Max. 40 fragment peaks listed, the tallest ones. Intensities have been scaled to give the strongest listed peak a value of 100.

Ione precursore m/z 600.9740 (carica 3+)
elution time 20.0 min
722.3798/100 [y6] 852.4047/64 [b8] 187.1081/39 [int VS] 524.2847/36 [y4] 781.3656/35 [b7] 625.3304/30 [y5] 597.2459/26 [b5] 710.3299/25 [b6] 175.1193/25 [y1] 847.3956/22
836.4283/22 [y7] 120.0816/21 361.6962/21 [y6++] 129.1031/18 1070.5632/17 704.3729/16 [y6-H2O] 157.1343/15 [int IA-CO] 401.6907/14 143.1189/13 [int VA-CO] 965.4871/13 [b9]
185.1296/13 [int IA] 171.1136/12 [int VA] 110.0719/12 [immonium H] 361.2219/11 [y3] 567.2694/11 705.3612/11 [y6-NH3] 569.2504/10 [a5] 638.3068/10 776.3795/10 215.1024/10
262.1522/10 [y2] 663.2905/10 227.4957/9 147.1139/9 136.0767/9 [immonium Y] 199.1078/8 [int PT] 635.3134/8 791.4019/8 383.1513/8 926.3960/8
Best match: [Carbamyl]-DVAMHIAAINPTYVSR
Reliability: very low

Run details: Digestion: trypsin. MS/MS on Q Exactive HF, fragmentation by HCD.